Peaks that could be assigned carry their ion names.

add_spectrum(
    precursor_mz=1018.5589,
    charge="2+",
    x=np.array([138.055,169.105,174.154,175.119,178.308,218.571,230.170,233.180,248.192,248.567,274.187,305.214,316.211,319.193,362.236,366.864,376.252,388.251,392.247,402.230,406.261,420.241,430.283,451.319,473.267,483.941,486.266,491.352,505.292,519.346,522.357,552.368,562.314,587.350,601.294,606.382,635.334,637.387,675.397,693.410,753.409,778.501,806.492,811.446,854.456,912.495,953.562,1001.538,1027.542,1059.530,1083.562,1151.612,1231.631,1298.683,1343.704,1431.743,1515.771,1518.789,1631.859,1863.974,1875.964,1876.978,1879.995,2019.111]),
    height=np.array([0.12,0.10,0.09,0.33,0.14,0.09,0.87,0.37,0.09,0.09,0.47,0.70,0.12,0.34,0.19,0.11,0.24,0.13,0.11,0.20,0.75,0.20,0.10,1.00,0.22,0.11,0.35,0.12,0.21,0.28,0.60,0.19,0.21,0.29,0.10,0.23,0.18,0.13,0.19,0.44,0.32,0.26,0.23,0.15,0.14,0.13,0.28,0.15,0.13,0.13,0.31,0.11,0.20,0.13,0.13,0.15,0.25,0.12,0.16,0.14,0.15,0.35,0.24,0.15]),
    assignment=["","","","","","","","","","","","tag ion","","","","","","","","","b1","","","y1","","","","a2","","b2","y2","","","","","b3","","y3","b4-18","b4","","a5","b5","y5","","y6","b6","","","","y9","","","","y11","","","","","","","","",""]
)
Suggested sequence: (tmtpro)-TISSLFGGGTSSDAK(tmtpro) - almost certain
Molecular formula: C76[13C]14H148N18[15N]4O30; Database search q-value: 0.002; Protein match: Hypoxia up-regulated protein 1 (Hyou1, Q9JKR6); Location: 580-594; Termini: one end was not made by the enzyme; Order not fixed by the main ion series: none

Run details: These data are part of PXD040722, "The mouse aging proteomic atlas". Sample organism: Mus musculus. The sample: strain: C57BL/6J; genotype: wild type; mixed in run: ages 6, 15, 24 and 30 months. enzyme=trypsin. MS instrument: Orbitrap Fusion Lumos.